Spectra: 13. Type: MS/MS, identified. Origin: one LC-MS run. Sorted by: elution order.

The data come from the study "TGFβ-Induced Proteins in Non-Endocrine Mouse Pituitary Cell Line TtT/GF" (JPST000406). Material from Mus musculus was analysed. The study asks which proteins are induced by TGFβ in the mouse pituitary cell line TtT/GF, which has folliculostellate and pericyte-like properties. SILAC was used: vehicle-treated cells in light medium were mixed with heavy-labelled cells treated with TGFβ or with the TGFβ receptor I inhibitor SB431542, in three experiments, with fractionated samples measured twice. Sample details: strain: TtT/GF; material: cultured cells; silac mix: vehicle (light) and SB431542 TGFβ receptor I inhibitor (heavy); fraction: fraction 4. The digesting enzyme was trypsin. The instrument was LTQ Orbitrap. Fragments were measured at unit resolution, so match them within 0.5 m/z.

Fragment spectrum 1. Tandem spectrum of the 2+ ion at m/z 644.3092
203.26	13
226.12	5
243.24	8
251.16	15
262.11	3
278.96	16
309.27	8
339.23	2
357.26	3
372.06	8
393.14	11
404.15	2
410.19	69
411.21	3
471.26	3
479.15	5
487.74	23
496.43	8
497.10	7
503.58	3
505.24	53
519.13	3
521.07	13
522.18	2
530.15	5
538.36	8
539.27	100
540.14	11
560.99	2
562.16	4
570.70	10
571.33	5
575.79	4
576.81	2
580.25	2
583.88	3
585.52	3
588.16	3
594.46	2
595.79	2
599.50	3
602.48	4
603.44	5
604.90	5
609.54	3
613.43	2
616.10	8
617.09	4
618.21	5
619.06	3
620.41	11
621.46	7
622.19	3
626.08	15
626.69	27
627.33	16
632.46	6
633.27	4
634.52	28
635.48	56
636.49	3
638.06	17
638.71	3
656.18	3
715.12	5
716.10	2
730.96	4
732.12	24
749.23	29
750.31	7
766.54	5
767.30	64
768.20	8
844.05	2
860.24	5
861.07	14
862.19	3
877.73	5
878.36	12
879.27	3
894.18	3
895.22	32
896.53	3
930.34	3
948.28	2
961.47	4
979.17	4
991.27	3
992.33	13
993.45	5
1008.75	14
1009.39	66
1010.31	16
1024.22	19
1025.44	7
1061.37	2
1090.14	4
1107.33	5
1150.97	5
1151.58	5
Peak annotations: a2 at 251.16; b2 at 278.96; y2 at 309.27; b3 at 393.14; y3 at 410.19; y3+i at 411.21; y8^2 at 505.24; b4 at 521.07; y4 at 539.27; y4+i at 540.14; y9^2 at 570.70; precursor-H2O^2 at 635.48; y5 at 638.06; b6-NH3 at 732.12; b6 at 749.23; y6 at 767.30; y6+i at 768.20; b7-H2O at 860.24; b7 at 878.36; b7+i at 879.27; y7 at 895.22; y8-NH3 at 992.33; y8-NH3+i at 993.45; y8 at 1009.39; y8+i at 1010.31; b9 at 1107.33
Top candidate: FMNQEVETQR(+6)
Conf.: 99%
Bond coverage: 9 of 9

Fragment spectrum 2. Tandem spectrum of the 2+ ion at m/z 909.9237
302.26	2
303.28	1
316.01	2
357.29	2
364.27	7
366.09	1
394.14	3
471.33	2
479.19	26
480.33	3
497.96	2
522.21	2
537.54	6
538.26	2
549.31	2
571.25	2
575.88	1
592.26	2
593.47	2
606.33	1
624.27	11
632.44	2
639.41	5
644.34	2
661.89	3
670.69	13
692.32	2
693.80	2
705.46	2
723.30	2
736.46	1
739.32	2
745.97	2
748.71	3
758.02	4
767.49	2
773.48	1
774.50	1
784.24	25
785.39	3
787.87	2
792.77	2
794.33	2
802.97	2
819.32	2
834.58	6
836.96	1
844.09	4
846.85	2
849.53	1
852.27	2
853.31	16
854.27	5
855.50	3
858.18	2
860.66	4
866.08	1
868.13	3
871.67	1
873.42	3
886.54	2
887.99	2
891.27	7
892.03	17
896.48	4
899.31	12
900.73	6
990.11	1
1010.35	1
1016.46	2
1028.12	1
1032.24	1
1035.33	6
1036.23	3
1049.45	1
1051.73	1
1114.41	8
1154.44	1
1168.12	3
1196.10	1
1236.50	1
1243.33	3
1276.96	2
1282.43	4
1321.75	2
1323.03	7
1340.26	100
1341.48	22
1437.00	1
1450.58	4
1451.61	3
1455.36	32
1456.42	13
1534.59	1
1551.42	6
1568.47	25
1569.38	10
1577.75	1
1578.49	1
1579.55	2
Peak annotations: b3 at 364.27; b4 at 479.19; b4+i at 480.33; y6 at 624.27; y12^2 at 670.69; y7 at 784.24; y7+i at 785.39; y15^2 at 853.31; y8 at 899.31; b9 at 1035.33; b9+i at 1036.23; y10 at 1114.41; b11 at 1282.43; y12 at 1340.26; b13 at 1450.58; b13+i at 1451.61; y13 at 1455.36; y13+i at 1456.42; y14 at 1568.47; y14+i at 1569.38
Top candidate: IHIDPESQDC(cam)SPATSR(+6)
Conf.: 99%
Bond coverage: 10 of 15

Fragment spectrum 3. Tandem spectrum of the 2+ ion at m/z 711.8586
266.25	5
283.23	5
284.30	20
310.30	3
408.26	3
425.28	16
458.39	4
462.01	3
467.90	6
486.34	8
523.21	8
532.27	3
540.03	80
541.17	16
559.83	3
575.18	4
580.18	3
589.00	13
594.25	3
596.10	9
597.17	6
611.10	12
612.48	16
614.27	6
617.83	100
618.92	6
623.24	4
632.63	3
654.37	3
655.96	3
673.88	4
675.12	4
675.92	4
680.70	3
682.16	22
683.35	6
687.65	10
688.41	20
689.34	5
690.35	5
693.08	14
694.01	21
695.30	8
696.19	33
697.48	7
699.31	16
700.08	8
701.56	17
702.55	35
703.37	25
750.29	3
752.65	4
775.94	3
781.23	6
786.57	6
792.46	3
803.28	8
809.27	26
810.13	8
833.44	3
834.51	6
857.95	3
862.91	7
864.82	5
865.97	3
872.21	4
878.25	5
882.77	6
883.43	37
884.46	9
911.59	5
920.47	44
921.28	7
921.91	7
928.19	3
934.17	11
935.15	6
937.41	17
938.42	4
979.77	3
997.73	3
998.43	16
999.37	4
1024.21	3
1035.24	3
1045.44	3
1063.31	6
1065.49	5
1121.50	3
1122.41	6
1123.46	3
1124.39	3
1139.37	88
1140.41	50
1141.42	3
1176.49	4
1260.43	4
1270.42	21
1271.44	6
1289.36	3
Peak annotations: y2 at 284.30; b3 at 425.28; b4-NH3 at 523.21; b4 at 540.03; b4+i at 541.17; b5-NH3 at 594.25; y5-H2O at 596.10; b5 at 611.10; y5 at 614.27; a6 at 682.16; b6-NH3 at 693.08; y6-H2O at 695.30; y6-NH3 at 696.19; precursor-H2O^2 at 702.55; b7 at 809.27; b7+i at 810.13; y8 at 883.43; y8+i at 884.46; b8 at 937.41; b8+i at 938.42; y9 at 998.43; y9+i at 999.37; b10-H2O at 1121.50; b10-NH3 at 1122.41; b10-NH3+i at 1123.46; b10 at 1139.37; b10+i at 1140.41; y11 at 1260.43; b11 at 1270.42; b11+i at 1271.44
Top candidate: R(+6)FDDAVVQSDMK(+6)
Conf.: 99%
Bond coverage: 8 of 11

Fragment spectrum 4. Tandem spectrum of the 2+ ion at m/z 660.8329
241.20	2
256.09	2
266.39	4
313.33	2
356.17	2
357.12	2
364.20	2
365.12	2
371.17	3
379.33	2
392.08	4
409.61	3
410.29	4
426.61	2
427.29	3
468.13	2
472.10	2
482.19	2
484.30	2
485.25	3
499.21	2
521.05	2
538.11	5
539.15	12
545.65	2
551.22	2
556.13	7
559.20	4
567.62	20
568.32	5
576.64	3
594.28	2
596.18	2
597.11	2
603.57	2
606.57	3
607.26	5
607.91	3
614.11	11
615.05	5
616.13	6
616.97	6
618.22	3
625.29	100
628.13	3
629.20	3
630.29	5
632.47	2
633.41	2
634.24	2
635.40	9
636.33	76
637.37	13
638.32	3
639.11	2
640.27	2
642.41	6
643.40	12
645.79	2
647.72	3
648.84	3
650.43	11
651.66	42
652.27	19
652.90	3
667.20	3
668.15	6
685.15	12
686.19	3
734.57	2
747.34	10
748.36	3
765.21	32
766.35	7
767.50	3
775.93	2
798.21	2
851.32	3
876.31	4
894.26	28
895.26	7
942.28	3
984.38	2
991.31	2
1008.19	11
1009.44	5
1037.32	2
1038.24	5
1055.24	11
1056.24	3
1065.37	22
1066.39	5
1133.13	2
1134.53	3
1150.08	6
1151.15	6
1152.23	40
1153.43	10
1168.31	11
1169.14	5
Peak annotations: b3 at 256.09; b6-H2O at 538.11; y4 at 539.15; b6 at 556.13; y10-H2O^2 at 567.62; y5-H2O at 618.22; y11^2 at 625.29; y5 at 636.33; y5+i at 637.37; precursor-H2O^2 at 651.66; b7-NH3 at 668.15; b7 at 685.15; b7+i at 686.19; y6 at 765.21; y6+i at 766.35; y7-H2O at 876.31; y7 at 894.26; y7+i at 895.26; b9 at 942.28; y8-NH3 at 991.31; y8 at 1008.19; b10-NH3 at 1038.24; b10 at 1055.24; b10+i at 1056.24; y9 at 1065.37; y9+i at 1066.39; y10 at 1152.23; b11 at 1168.31; b11+i at 1169.14
Top candidate: APSGNEEPC(cam)LLK(+6)
Conf.: 99%
Bond coverage: 11 of 11

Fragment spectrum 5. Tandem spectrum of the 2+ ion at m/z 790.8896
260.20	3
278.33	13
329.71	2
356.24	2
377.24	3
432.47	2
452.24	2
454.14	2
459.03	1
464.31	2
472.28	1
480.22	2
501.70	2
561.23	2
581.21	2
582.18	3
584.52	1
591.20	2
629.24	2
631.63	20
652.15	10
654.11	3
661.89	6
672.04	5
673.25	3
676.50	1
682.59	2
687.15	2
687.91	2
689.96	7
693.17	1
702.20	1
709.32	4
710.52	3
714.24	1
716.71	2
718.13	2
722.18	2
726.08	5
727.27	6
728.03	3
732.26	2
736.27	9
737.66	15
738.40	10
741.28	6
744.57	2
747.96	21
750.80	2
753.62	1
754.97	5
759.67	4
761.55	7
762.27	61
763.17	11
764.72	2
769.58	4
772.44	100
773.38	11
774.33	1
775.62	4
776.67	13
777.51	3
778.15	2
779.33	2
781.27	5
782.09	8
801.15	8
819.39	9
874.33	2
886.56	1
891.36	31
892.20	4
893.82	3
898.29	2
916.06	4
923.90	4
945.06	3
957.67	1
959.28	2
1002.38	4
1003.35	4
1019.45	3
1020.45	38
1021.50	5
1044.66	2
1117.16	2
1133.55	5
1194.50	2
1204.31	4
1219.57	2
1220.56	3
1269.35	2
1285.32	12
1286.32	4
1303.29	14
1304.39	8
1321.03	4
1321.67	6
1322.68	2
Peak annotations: y2 at 278.33; y3 at 377.24; y12-H2O^2 at 652.15; y13^2 at 741.28; y7 at 762.27; y7+i at 763.17; b7-H2O at 801.15; b7 at 819.39; y8-NH3 at 874.33; y8 at 891.36; y8+i at 892.20; y9-H2O at 1002.38; y9 at 1020.45; y9+i at 1021.50; y10 at 1133.55; b11 at 1204.31; y11 at 1220.56; b12-H2O at 1285.32; b12 at 1303.29; b12+i at 1304.39; y12 at 1321.67; y12+i at 1322.68
Top candidate: VC(cam)TSLEEPSNSVPR(+6)
Conf.: 99%
Bond coverage: 9 of 13

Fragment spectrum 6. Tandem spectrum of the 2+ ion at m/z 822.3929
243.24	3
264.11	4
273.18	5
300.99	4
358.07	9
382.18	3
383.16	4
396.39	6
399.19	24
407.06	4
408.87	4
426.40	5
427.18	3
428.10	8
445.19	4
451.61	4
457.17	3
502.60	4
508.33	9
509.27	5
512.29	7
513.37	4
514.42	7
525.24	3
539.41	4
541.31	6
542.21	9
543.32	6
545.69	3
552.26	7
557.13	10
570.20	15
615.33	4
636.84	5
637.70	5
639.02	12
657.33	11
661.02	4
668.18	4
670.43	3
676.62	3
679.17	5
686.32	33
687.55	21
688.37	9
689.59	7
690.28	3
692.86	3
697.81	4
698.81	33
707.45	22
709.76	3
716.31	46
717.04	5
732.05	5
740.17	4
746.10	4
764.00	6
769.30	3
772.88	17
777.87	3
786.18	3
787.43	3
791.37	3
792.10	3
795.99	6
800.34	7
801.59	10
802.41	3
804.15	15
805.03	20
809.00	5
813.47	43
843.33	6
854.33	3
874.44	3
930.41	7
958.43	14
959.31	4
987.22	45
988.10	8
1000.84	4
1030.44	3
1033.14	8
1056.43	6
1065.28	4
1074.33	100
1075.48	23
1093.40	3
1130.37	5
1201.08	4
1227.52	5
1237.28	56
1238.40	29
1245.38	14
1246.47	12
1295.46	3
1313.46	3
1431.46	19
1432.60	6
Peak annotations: y3-NH3 at 382.18; y3 at 399.19; b4 at 407.06; a5 at 542.21; b5-H2O at 552.26; b5 at 570.20; y5 at 615.33; b6 at 657.33; y6-H2O at 668.18; y6 at 686.32; y13-H2O^2 at 707.45; y13^2 at 716.31; y14^2 at 772.88; y7 at 801.59; y7+i at 802.41; precursor-H2O^2 at 813.47; b8 at 843.33; b9 at 958.43; b9+i at 959.31; y9 at 987.22; y9+i at 988.10; y10-H2O at 1056.43; y10 at 1074.33; y10+i at 1075.48; b11 at 1130.37; b12-H2O at 1227.52; y11 at 1237.28; y11+i at 1238.40; b12 at 1245.38; b12+i at 1246.47; y13 at 1431.46; y13+i at 1432.60
Top candidate: VIGHYSGEDATDAFR(+6)
Conf.: 99%
Bond coverage: 10 of 14

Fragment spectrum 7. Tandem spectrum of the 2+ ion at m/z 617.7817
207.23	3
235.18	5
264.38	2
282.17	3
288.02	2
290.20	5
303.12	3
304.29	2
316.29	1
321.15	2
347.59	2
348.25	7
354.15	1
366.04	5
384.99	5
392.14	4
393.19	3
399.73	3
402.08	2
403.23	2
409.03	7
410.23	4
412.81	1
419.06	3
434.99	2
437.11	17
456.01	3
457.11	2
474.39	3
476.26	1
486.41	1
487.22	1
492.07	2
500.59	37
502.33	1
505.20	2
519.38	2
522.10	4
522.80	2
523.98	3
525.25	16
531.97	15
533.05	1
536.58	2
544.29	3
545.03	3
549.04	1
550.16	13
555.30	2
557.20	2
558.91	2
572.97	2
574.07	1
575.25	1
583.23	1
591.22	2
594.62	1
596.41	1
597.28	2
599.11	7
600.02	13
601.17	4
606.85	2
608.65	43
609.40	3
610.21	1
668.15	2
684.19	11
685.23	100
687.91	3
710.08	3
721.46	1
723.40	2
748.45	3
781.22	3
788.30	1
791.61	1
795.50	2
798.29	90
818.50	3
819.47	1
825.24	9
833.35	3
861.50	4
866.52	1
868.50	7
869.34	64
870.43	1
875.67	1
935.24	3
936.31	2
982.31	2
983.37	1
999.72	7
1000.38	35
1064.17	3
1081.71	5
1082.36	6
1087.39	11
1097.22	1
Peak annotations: b2 at 235.18; y2 at 282.17; b3 at 366.04; y3-H2O at 392.14; y6^2 at 399.73; a4 at 409.03; b4-H2O at 419.06; b4 at 437.11; y8^2 at 500.59; y4 at 525.25; y9^2 at 544.29; b5 at 550.16; precursor-H2O^2 at 608.65; y5-NH3 at 668.15; y5 at 685.23; y6-NH3 at 781.22; y6 at 798.29; b7 at 825.24; y7 at 869.34; y7+i at 870.43; b8-H2O at 935.24; y8 at 1000.38; b9 at 1082.36; y9 at 1087.39
Top candidate: FSMALC(cam)DQEK(+6)
Conf.: 99%
Bond coverage: 9 of 9

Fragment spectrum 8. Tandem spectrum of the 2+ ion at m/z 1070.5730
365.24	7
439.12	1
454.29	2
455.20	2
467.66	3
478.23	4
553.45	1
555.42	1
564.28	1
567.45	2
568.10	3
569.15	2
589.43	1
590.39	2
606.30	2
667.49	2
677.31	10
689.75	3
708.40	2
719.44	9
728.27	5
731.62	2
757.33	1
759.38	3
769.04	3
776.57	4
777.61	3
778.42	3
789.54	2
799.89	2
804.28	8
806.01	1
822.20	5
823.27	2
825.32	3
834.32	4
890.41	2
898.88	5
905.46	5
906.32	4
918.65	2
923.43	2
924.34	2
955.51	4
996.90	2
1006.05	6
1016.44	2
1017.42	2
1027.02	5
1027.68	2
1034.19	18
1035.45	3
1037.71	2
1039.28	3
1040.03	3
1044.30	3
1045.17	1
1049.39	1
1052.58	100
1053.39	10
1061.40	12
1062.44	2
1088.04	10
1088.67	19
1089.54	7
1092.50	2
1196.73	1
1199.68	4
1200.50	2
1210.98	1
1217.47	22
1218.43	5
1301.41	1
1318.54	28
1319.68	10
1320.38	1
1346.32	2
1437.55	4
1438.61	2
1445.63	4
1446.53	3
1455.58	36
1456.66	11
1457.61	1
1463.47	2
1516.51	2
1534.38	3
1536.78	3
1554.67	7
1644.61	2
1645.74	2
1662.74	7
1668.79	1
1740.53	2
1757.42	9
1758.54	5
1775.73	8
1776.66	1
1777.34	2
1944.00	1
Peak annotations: y3 at 365.24; y4 at 478.23; b5-H2O at 568.10; y6 at 677.31; y13-H2O^2 at 719.44; y13^2 at 728.27; y7-NH3 at 759.38; b7-H2O at 804.28; b7 at 822.20; b7+i at 823.27; y15-H2O^2 at 825.32; y15^2 at 834.32; y8 at 890.41; y16^2 at 898.88; b8-H2O at 905.46; y17^2 at 955.51; y18^2 at 1006.05; b9 at 1052.58; b9+i at 1053.39; precursor-H2O^2 at 1061.40; y10 at 1088.67; y10+i at 1089.54; y11 at 1217.47; y11+i at 1218.43; y12 at 1318.54; y12+i at 1319.68; y13-H2O at 1437.55; b13-H2O at 1445.63; y13 at 1455.58; y13+i at 1456.66; b13 at 1463.47; y14-H2O at 1536.78; y14 at 1554.67; b15 at 1662.74; b16 at 1775.73; b16+i at 1776.66
Top candidate: ETIELVHTEPTNVAQLPSR(+6)
Conf.: 99%
Bond coverage: 13 of 18

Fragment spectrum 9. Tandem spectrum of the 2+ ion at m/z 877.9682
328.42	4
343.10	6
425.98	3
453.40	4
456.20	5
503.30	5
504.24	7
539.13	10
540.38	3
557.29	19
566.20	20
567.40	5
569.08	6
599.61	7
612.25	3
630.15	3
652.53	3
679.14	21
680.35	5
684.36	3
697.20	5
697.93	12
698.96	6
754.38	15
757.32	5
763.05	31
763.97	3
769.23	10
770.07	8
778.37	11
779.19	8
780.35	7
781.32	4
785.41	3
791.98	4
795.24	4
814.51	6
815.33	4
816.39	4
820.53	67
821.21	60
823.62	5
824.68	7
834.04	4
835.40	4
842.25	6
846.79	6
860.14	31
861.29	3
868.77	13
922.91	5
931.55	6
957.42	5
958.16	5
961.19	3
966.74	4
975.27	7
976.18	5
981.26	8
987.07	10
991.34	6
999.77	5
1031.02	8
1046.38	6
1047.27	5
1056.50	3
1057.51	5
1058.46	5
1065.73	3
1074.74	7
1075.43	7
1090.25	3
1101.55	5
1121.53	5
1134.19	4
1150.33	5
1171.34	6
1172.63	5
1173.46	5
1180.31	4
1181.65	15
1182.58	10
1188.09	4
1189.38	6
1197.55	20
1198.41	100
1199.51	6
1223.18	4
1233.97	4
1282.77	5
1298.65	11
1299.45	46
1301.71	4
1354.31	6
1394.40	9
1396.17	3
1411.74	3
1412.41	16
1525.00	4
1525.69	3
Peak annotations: b3 at 343.10; b4 at 456.20; b5-H2O at 539.13; b5 at 557.29; y12-H2O^2 at 697.93; y13-H2O^2 at 754.38; y13^2 at 763.05; precursor-H2O^2 at 868.77; y8 at 987.07; y10 at 1198.41; y10+i at 1199.51; y11 at 1299.45; y12 at 1412.41; y13 at 1525.69
Top candidate: TQILTPNTQDELTFK(+6)
Conf.: 99%
Bond coverage: 5 of 14

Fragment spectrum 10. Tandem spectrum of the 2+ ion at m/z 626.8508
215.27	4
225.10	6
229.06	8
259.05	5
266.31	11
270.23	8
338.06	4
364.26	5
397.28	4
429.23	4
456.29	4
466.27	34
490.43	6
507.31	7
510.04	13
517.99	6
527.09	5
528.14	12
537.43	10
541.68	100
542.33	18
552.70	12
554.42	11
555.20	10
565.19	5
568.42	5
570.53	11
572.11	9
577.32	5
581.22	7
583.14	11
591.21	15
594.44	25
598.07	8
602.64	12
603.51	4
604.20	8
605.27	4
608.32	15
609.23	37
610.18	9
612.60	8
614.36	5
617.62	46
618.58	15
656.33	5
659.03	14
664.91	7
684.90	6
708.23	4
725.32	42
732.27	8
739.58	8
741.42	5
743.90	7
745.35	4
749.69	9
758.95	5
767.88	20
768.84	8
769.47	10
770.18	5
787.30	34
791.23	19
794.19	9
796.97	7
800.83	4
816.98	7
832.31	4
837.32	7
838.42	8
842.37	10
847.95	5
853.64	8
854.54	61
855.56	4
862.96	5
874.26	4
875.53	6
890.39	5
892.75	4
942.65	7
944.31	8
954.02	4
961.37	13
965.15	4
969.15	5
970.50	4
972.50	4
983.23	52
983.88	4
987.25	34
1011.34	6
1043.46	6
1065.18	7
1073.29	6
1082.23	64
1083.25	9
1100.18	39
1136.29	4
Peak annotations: y2 at 266.31; y4 at 466.27; b5-H2O at 510.04; b5 at 528.14; y9^2 at 541.68; y5-NH3 at 577.32; y10^2 at 591.21; y5 at 594.44; precursor-H2O^2 at 617.62; b6 at 659.03; y6 at 725.32; b7-NH3 at 770.18; b7 at 787.30; y7-NH3 at 837.32; y7 at 854.54; y7+i at 855.56; b8 at 874.26; y8 at 983.23; b9 at 987.25; y9 at 1082.23; y9+i at 1083.25
Top candidate: AVVEEMQSLLK(+6)
Conf.: 99%
Bond coverage: 9 of 10

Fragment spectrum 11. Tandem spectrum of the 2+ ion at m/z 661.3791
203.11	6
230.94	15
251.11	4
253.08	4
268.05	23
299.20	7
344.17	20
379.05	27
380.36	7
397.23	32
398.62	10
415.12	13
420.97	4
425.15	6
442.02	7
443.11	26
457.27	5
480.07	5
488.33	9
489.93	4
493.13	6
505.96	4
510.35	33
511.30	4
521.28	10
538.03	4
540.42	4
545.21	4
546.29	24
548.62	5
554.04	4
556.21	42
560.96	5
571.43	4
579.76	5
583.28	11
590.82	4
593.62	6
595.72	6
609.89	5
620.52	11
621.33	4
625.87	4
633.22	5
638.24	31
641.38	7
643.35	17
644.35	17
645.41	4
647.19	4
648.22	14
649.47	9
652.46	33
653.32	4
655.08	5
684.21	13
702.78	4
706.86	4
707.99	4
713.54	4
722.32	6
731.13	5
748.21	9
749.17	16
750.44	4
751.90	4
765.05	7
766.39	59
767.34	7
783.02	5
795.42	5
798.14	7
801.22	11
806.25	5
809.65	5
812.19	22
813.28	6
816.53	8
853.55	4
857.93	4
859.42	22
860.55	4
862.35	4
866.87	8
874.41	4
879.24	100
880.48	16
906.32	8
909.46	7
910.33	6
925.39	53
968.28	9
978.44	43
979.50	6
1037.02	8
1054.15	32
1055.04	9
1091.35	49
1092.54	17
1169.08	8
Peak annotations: a2 at 203.11; b2 at 230.94; y2 at 268.05; b3 at 344.17; y3-H2O at 379.05; y3 at 397.23; a4 at 415.12; b4-H2O at 425.15; b4 at 443.11; y4-NH3 at 493.13; y4 at 510.35; y4+i at 511.30; y9^2 at 546.29; b5 at 556.21; y5 at 638.24; precursor-H2O^2 at 652.46; b6 at 684.21; y6-H2O at 748.21; y6-NH3 at 749.17; y6 at 766.39; y6+i at 767.34; b7 at 812.19; b7+i at 813.28; y7-NH3 at 862.35; y7 at 879.24; b8 at 925.39; y8 at 978.44; y8+i at 979.50; y9 at 1091.35; y9+i at 1092.54
Top candidate: MVLVLQQLEDK(+6)
Conf.: 99%
Bond coverage: 8 of 10

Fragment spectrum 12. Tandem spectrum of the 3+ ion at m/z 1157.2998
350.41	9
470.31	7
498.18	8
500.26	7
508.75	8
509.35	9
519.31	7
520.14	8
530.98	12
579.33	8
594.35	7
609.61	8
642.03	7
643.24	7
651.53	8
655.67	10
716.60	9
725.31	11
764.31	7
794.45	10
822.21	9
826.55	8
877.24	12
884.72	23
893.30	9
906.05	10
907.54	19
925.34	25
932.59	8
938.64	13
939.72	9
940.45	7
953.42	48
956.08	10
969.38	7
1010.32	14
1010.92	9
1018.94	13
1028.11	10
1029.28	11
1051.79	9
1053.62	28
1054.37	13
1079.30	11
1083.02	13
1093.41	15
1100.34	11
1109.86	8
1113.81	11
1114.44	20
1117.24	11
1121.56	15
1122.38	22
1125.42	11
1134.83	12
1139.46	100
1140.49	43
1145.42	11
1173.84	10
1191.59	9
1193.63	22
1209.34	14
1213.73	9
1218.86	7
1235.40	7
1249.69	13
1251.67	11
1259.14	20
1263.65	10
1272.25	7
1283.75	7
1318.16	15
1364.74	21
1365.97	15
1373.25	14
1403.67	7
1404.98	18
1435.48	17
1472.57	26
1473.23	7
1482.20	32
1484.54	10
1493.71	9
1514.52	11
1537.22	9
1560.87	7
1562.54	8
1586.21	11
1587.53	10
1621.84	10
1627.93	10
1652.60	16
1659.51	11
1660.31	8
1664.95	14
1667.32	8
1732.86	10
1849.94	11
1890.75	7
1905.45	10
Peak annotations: b9^2 at 470.31; y4 at 509.35; b6-H2O at 594.35; b7 at 725.31; b8 at 826.55; y18^2 at 925.34; y19^2 at 953.42; b10 or y21^2 at 1053.62; y10 at 1122.38; b23^2 at 1139.46; y11 at 1193.63; y24^2 or b25-H2O^2 at 1209.34; b12 at 1251.67; b27^2 at 1318.16; b13 at 1364.74; y27^2 at 1373.25; b16 at 1621.84; b33^2 or y33-H2O^2 at 1659.51; y16 at 1664.95
Top candidate: K(+6)PVLPALTINPTIAEGPSPTSEGASEANLVDLQK(+6)
Conf.: 90%
Bond coverage: 12 of 33

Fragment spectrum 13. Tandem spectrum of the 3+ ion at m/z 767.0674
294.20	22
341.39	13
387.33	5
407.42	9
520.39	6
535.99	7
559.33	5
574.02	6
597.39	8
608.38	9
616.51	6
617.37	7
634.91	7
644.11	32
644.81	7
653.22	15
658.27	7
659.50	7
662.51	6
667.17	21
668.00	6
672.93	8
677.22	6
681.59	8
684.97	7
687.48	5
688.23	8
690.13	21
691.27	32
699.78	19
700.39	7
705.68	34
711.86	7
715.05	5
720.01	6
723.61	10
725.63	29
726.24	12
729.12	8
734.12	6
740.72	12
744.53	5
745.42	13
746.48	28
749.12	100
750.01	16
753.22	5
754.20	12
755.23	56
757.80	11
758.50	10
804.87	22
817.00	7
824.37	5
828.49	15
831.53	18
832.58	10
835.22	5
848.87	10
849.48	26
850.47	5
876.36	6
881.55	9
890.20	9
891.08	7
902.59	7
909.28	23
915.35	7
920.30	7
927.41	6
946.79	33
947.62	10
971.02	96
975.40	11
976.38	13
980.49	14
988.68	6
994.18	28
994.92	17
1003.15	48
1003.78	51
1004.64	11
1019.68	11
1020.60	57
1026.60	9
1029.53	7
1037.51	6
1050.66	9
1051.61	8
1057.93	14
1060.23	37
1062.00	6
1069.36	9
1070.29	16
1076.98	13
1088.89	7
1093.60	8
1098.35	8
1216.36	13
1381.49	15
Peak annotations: y2 at 294.20; y3 at 407.42; y4 at 520.39; y5-NH3 at 617.37; y6 at 691.27; b12^2 at 726.24; b13-H2O^2 at 745.42; b13^2 at 754.20; b14^2 at 804.87; b15-H2O^2 at 824.37; y8-H2O at 831.53; y8-H2O+i at 832.58; y8 at 849.48; y8+i at 850.47; b16-H2O^2 at 881.55; y9-H2O at 902.59; b17^2 at 946.79; y17-H2O^2 at 971.02; b18^2 at 1003.78; y18-H2O^2 at 1020.60; y18^2 at 1029.53; b19^2 at 1060.23; b9 at 1069.36; y19^2 at 1093.60; b10 at 1216.36
Top candidate: IQVPNC(cam)DEIFYAGTGNLLLR(+6)
Conf.: 99%
Bond coverage: 11 of 19